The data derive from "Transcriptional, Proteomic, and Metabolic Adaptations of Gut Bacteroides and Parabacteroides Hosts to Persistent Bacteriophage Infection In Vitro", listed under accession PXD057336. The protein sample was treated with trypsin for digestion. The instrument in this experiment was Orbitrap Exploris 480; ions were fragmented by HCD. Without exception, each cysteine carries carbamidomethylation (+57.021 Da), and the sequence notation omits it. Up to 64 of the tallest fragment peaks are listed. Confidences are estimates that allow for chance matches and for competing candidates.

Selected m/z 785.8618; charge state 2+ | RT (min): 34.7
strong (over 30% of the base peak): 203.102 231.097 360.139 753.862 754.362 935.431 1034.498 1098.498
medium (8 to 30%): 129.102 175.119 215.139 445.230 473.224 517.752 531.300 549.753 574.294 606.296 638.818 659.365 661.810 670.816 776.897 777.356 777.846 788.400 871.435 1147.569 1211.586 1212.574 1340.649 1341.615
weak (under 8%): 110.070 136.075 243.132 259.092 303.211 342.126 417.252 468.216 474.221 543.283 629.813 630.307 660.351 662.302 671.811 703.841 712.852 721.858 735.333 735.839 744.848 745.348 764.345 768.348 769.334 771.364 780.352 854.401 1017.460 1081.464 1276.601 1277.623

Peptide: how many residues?
12 residues long.

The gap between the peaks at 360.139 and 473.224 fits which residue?
A gap of 113.085 fits leucine or isoleucine (L/I), residue mass 113.084.

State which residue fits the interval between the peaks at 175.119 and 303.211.
The distance between the peaks is 128.092, which fits the residue mass of lysine (K), 128.095.

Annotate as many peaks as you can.
136.075 -> Y immonium, 175.119 -> y1+, 203.102 -> a2+, 215.139 -> internal EI-CO, 231.097 -> b2+, 243.132 -> internal EI, 259.092 -> internal EE, 303.211 -> y2+, 342.126 -> b3-H2O+, 360.139 -> b3+, 417.252 -> y3+, 445.230 -> a4+, 468.216 -> y7++, 473.224 -> b4+, 517.752 -> y8-CH4SO++, 531.300 -> y4+, 549.753 -> y8++, 574.294 -> y9-CH4SO++, 606.296 -> y9++, 638.818 -> y10-CH4SO++, 659.365 -> y5+, 661.810 -> y10-H2O++, 662.302 -> y10-NH3++, 670.816 -> y10++, 735.333 -> y11++, 735.839 -> y11++ M+1, 753.862 -> precursor-CH4SO++, 754.362 -> precursor-CH4SO++ M+1, 771.364 -> y6-NH3+, 777.356 -> precursor-NH3++, 788.400 -> y6+, 871.435 -> y7-CH4SO+, 935.431 -> y7+, 1034.498 -> y8-CH4SO+, 1081.464 -> y8-NH3+, 1098.498 -> y8+, 1211.586 -> y9+

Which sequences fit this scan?
TEEIYM[Oxidation]EQNNKR
Confidence: 99%

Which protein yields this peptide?
Protein translocase subunit SecA (secA, Q89ZL5, Bacteroides thetaiotaomicron), residues 399 to 410 (shared; other genes: 3).

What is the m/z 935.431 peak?
m/z 935.431, ion y7+, the last 7 residues (MEQNNKR), charge 1+.

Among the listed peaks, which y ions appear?
y1, y2, y3, y4, y5, y6, y7, y8, y9, y10 and y11.